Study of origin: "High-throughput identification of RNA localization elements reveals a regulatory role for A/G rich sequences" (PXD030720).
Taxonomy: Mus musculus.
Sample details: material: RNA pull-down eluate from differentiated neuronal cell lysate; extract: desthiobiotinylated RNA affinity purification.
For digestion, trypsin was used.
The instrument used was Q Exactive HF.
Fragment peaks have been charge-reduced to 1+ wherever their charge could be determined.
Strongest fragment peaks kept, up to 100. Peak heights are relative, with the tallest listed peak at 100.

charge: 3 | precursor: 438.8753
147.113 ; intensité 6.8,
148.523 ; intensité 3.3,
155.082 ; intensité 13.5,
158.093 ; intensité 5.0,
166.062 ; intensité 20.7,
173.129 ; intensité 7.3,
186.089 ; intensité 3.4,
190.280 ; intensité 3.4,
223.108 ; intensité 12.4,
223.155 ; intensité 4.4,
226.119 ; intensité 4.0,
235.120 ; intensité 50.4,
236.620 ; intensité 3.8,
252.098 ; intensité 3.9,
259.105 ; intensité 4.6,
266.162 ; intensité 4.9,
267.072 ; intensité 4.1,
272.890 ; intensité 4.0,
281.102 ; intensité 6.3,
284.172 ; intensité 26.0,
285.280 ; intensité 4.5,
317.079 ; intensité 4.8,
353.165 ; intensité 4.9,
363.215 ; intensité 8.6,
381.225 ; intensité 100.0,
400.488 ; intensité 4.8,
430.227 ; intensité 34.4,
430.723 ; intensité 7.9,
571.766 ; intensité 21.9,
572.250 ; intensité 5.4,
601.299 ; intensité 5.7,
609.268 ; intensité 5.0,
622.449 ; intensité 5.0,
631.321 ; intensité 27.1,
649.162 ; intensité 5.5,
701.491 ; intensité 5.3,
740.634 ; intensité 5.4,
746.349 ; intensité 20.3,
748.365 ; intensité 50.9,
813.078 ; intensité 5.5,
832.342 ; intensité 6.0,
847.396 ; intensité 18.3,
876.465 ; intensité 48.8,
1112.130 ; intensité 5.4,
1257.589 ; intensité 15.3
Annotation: 147.113 y1, 284.172 y2, 381.225 y3, 631.321 y5, 746.349 y6, 847.396 y7, 1257.589 y11, 155.082 b2, 266.162 y2-H2O, 363.215 y3-H2O, 571.766 y10-H2O++, 158.093 int(NA-CO), 186.089 int(NA), 226.119 int(PQ), 235.120 int(PH)
Best match: GPQNATDSYPHK, firm
Mods: none | Molecular formula: C56H83N17O20 | Explained intensity: 53% | Cleavages seen: 8 of 11 | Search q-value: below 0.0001 | Organism: Mus musculus | Neutral mass: 1313.604 Da | Residues whose order the peaks leave open: Q3-A5, S8-Y9